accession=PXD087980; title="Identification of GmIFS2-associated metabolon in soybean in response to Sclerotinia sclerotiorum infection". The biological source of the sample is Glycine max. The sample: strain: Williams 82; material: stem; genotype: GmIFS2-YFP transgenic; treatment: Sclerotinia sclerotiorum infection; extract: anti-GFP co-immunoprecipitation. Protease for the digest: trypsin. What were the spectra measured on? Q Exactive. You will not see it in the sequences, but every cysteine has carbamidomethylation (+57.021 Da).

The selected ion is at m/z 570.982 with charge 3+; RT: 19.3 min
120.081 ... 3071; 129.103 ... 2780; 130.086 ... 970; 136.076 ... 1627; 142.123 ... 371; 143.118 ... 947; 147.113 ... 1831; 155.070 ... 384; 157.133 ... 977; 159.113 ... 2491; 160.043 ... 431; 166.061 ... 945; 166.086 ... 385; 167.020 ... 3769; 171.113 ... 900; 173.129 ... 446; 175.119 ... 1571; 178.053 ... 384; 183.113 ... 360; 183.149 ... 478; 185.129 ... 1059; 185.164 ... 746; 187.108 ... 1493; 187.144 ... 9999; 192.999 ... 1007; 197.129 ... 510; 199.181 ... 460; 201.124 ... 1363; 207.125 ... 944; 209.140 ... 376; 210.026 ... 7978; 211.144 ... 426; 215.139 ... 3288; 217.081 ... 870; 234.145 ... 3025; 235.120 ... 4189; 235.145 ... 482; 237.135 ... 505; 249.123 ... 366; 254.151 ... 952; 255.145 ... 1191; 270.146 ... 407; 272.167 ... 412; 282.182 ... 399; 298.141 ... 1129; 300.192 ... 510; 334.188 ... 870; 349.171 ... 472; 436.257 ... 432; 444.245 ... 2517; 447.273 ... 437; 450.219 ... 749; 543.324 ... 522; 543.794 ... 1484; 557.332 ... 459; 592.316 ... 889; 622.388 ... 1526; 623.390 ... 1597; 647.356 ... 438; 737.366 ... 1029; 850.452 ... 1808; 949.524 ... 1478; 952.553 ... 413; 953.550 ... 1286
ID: TLLAEPHVLSTVTDSK (confidence 0.99)
Chemical formula: C75H127N19O26
Theoretical neutral mass: 1709.9200 Da
Matched intensity: 39%
Protein match: Subtilisin-like protease (LOC100813564, A0A368UGN4)
Position in protein: 473-488
Protein's organism: Glycine max
Measured neutral mass: 1709.924 Da
Peak annotations:
* 147.113 = y1
* 234.145 = y2
* 349.171 = y3
* 450.219 = y4
* 737.366 = y7
* 850.452 = y8
* 949.524 = y9
* 543.794 = y10^2
* 592.316 = y11^2
* 215.139 = b2
* 129.103 = y1-H2O
* 130.086 = y1-NH3
* 166.086 = y3-H2O^2
* 197.129 = b2-H2O
* 187.144 = a2
* 282.182 = internal VLS-H2O
* 298.141 = internal AEP
* 300.192 = internal VLS
* 334.188 = internal PHV
* 447.273 = internal PHVL